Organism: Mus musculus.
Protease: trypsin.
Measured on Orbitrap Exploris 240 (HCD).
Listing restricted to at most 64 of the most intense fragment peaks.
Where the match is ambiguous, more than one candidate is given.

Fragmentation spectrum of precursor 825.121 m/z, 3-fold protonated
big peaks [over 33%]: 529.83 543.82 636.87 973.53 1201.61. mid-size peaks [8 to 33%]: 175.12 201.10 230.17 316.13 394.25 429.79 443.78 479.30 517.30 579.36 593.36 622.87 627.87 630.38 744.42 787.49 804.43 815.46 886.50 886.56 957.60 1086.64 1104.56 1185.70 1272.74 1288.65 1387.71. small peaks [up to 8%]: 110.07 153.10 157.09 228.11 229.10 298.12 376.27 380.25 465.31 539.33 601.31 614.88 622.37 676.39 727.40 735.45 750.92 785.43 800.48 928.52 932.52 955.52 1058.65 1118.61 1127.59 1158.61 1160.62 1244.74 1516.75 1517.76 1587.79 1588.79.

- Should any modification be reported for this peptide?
  Modified: yes (a TMT 6/10/11-plex tag on the N-terminus and a TMT 6/10/11-plex tag on K2).

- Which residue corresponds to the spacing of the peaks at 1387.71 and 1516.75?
  A residue mass of 129.04, that of glutamate (E), matches the observed gap of 129.04.

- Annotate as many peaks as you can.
  175.12 [y1] | 201.10 [PM-28 internal] | 229.10 [PM internal] | 230.17 [intact tag] | 298.12 [SPM-18 internal] | 316.13 [SPM internal] | 394.25 [b3^2] | 443.78 [b4^2] | 479.30 [b5^2] | 517.30 [y5] | 543.82 [b6^2] | 593.36 [b7^2] | 601.31 [y12^2] | 627.87 [b8-18^2] | 630.38 [y6] | 636.87 [b8^2] | 676.39 [b9-18^2] | 727.40 [y7-17] | 744.42 [y7] | 750.92 [b10^2] | 785.43 [b11-18^2] | 787.49 [b3] | 815.46 [y8] | 886.50 [y9] | 886.56 [b4] | 955.52 [y10-18] | 957.60 [b5] | 973.53 [y10] | 1058.65 [a6] | 1086.64 [b6] | 1104.56 [y11] | 1185.70 [b7] | 1201.61 [y12] | 1244.74 [a8] | 1272.74 [b8] | 1288.65 [y13] | 1387.71 [y14] | 1516.75 [y15] | 1517.76 [y15+i] | 1587.79 [y16] | 1588.79 [y16+i]

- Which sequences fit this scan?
  [TMT6plex]-AK[TMT6plex]EVAEVSPMSAANISIAAR (prob. 99%)

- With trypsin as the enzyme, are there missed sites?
  Missed sites: 1, after K2.

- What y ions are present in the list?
  y1, y5, y6, y7, y8, y9, y10, y11, y12, y13, y14, y15 and y16.